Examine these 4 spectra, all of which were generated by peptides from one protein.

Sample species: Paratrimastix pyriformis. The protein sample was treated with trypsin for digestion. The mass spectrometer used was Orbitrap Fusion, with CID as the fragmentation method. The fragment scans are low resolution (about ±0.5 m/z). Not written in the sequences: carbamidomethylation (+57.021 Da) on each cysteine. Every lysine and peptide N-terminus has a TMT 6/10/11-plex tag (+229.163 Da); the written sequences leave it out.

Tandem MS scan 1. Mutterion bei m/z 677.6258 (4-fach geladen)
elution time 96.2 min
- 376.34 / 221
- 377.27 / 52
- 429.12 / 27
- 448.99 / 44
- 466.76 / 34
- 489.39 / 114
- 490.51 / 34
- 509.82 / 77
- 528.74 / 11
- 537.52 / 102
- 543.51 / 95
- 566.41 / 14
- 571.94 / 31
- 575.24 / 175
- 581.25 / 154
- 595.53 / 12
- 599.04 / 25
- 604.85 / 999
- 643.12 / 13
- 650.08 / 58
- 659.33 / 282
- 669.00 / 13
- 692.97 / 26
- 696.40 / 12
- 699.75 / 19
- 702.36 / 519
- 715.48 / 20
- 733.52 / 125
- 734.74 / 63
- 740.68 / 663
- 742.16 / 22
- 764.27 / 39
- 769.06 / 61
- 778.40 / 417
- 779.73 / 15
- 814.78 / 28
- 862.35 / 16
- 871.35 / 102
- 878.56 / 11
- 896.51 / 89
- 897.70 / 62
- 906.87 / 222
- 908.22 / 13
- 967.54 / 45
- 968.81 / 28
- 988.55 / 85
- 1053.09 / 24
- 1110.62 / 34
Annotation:
376.34 → y1+
489.39 → y2+
733.52 → y4+
896.51 → y5+
448.99 → y5++
967.54 → y6+
543.51 → b10+++
871.35 → b11++
581.25 → b11+++
906.87 → b12++
604.85 → b12+++
659.33 → b13+++
702.36 → b14+++
740.68 → b15+++
778.40 → b16+++
715.48 → y4-H2O+
377.27 → y1+ isotope
490.51 → y2+ isotope
897.70 → y5+ isotope
First choice: TSHEENKIETIAYEDLK, 99%

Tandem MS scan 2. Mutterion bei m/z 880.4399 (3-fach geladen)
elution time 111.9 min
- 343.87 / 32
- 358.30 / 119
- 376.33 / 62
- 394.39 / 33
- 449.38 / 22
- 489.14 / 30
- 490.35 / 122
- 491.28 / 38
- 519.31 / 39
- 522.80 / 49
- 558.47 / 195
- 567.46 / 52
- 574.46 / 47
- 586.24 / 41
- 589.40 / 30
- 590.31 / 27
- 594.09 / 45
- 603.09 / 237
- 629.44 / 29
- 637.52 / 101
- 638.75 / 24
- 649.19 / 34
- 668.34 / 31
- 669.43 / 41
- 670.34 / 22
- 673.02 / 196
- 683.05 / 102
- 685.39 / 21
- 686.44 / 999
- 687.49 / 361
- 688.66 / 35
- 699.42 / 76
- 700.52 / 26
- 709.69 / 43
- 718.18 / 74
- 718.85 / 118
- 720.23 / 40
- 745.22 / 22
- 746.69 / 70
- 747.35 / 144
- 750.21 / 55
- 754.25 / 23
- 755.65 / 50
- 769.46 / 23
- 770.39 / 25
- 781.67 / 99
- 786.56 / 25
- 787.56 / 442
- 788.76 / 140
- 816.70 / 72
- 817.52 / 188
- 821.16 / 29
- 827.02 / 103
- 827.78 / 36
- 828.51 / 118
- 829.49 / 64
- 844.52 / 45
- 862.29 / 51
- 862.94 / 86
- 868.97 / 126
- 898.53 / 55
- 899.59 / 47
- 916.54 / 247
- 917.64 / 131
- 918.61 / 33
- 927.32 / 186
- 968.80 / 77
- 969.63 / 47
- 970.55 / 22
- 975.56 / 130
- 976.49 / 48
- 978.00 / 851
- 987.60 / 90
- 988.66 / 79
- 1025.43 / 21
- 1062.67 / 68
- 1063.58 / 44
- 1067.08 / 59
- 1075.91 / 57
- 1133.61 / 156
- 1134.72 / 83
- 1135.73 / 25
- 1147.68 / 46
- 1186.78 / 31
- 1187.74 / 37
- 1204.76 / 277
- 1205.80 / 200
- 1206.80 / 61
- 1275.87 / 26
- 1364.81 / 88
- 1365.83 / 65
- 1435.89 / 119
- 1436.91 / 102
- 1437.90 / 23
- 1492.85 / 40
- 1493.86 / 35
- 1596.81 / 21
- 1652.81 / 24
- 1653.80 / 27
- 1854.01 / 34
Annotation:
376.33 → y1+
490.35 → y2+
589.40 → y3+
686.44 → y4+
343.87 → y4++
787.56 → y5+
394.39 → y5++
916.54 → y6+
987.60 → y7+
1147.68 → y8+
574.46 → y8++
358.30 → b1+
699.42 → b4+
828.51 → b5+
975.56 → b6+
1062.67 → b7+
1133.61 → b8+
1364.81 → b10+
683.05 → b10++
1492.85 → b12+
747.35 → b12++
1652.81 → b13+
827.02 → b13++
927.32 → b15++
669.43 → y4-NH3+
898.53 → y6-H2O+
558.47 → a3+
603.09 → y9++ or b9++
1204.76 → y9+ or b9+
1435.89 → y11+ or b11+
491.28 → y2+ isotope
670.34 → y4-NH3+ isotope
687.49 → y4+ isotope
700.52 → b4+ isotope
788.76 → y5+ isotope
829.49 → b5+ isotope
917.64 → y6+ isotope
976.49 → b6+ isotope
1063.58 → b7+ isotope
1134.72 → b8+ isotope
1365.83 → b10+ isotope
1493.86 → b12+ isotope
1653.80 → b13+ isotope
First choice: QPMLEFSAACAGCAETPVNK, 99%

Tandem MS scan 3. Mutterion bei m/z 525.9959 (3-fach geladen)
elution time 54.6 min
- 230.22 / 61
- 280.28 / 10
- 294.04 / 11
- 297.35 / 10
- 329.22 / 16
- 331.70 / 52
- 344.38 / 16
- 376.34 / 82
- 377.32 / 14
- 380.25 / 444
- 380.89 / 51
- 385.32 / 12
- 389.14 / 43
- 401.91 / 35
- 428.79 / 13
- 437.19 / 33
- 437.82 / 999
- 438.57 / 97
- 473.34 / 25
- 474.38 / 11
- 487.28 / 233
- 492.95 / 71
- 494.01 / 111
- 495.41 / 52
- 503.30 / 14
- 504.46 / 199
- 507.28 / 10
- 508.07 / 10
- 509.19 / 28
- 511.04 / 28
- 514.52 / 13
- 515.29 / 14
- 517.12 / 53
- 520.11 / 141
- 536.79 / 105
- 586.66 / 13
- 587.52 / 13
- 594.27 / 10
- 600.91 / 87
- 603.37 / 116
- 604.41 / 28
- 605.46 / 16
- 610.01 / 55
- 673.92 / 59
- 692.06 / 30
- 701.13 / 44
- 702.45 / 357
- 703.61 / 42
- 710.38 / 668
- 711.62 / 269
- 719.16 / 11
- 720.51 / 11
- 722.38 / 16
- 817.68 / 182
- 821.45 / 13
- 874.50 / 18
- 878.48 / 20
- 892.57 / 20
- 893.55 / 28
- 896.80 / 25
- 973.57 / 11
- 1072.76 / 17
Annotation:
376.34 → y1+
504.46 → y2+
603.37 → y3+
702.45 → y4+
817.68 → y5+
495.41 → y7++
380.25 → b3++
437.82 → b4++
536.79 → b6++
600.91 → b7++
487.28 → b5++ or y2-NH3+
520.11 → precursor-H2O+++
377.32 → y1+ isotope
604.41 → y3+ isotope
703.61 → y4+ isotope
First choice: KGDDVVQK, 99%

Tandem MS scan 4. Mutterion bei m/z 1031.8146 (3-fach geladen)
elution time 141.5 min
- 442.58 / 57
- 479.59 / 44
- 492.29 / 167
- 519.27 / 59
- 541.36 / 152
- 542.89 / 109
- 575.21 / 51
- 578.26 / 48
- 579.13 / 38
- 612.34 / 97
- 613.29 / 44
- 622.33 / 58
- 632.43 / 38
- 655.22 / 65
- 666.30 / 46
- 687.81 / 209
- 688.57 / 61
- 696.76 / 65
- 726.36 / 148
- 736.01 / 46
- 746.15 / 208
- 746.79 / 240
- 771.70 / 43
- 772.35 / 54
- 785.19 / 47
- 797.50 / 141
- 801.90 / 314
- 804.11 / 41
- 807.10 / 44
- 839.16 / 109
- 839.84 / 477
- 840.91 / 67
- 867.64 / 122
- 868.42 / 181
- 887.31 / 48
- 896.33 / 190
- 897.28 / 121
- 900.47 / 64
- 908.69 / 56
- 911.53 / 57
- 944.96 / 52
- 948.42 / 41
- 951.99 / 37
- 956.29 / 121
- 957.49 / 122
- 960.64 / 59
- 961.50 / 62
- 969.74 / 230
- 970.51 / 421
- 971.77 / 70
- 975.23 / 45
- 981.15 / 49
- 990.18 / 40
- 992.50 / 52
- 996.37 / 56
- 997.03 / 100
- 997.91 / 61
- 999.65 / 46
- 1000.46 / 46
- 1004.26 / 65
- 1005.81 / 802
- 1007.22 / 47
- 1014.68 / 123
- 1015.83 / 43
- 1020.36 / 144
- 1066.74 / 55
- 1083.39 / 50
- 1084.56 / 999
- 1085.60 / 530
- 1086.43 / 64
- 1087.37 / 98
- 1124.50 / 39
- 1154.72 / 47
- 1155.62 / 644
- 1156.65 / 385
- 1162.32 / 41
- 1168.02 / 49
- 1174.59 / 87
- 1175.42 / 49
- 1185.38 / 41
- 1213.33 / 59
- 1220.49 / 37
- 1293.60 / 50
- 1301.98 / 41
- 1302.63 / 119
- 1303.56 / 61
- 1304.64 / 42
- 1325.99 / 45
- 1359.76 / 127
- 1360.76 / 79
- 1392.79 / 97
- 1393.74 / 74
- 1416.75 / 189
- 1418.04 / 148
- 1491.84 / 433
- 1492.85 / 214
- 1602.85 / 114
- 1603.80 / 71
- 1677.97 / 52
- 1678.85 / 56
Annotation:
492.29 → y4+
726.36 → y6+
1084.56 → y9+
542.89 → y9++
1155.62 → y10+
1302.63 → y11+
1359.76 → y12+
1416.75 → y13+
1602.85 → y14+
801.90 → y14++
960.64 → y17++
541.36 → b3+
797.50 → b6+
957.49 → b7+
1014.68 → b8+
1174.59 → b9+
1392.79 → b11+
1491.84 → b12+
1677.97 → b13+
839.84 → b13++
896.33 → b15++
1005.81 → b17++
1015.83 → b8+ isotope
1085.60 → y9+ isotope
1156.65 → y10+ isotope
1175.42 → b9+ isotope
1303.56 → y11+ isotope
1360.76 → y12+ isotope
1492.85 → b12+ isotope
1603.80 → y14+ isotope
1678.85 → b13+ isotope
First choice: LVVANACGCSMVWGGFAPTCAYTTDR, 99%

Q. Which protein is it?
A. Pyruvate:ferredoxin oxidoreductase (PAPYR_12211, A0ABQ8U3W5).